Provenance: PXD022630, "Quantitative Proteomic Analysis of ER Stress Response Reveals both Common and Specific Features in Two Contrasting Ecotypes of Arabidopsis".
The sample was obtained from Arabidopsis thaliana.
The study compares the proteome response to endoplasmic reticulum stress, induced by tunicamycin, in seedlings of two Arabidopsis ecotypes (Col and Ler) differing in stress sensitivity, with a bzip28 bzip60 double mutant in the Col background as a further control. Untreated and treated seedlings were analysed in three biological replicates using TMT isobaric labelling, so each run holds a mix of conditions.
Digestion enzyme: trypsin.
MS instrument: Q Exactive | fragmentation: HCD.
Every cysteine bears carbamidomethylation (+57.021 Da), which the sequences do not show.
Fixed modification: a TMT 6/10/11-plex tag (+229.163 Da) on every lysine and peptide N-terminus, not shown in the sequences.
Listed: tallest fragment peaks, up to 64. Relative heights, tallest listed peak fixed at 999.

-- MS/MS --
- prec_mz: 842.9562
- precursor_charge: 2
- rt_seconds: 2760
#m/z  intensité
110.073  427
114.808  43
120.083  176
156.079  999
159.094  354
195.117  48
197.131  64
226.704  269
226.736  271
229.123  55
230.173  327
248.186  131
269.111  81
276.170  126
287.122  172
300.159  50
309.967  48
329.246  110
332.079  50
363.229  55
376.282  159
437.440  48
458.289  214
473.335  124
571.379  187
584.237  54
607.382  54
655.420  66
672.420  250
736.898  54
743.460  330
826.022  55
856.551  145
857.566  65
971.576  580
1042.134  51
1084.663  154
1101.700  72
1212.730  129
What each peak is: 156.079 y1 +H | 287.122 y2 +M | 329.246 b1 +V | 458.289 b2 +E | 571.379 b3 +L | 672.420 b4 +T | 743.460 b5 +A | 856.551 b6 +I | 971.576 b7 +D | 1084.663 b8 +L | 1212.730 b9 +Q | 269.111 y2-H2O | 584.237 y4-NH3 | 229.123 internal ID | 300.159 internal AID | 110.073 imm. H | 159.094 imm. W | 230.173 cleaved tag | 857.566 b6 iso1
Proposed peptide: VELTAIDLQWMH (high)
Mods: only the fixed ones
Calculated mass: 1683.8857 Da
Bond coverage: 11 of 11
Organism: Arabidopsis thaliana
Observed mass: 1683.898 Da
Order not shown by the fragments: none